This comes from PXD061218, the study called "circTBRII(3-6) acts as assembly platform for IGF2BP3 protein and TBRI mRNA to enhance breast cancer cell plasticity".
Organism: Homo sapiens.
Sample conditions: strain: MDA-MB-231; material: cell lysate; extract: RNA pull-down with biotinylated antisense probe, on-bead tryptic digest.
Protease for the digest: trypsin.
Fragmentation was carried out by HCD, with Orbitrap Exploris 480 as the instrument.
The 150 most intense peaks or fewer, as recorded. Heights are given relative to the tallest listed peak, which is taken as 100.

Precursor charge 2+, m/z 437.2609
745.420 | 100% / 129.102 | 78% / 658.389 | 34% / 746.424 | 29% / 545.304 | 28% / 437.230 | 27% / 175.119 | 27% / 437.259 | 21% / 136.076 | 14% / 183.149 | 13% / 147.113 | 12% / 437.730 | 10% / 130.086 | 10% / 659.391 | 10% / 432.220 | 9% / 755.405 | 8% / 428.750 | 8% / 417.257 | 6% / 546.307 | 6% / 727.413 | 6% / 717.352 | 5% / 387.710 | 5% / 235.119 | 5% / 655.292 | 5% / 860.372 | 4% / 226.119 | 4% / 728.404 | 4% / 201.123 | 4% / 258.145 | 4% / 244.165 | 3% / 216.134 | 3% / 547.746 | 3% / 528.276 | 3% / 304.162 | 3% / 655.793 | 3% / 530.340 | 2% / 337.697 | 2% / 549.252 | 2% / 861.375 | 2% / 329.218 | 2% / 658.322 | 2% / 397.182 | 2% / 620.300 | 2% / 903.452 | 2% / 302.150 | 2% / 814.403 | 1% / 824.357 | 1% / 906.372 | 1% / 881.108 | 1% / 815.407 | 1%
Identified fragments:
- y1, 175.119
- internal-SI, 201.123
- b2, 216.134
- y2, 304.162
- b3, 329.218
- p-NH3^2, 428.750
- y3, 432.220
- p^2, 437.259
- y4-NH3, 528.276
- y4, 545.304
- y4 M+1, 546.307
- y5, 658.389
- y5 M+1, 659.391
- y6-H2O, 727.413
- y6, 745.420
- y6 M+1, 746.424
Putative peptide: KSILQER (99%)
Chemical formula: C37H68N12O12
Theoretical neutral mass: 872.5080 Da
Matched intensity: 54%
Bonds covered: 6 of 6
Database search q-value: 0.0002
Protein: X-ray repair cross-complementing protein 5 (XRCC5, P13010)
Position in protein: 265-271
Species: Homo sapiens
Precursor neutral mass: 872.507 Da
Residues the ladder does not order: none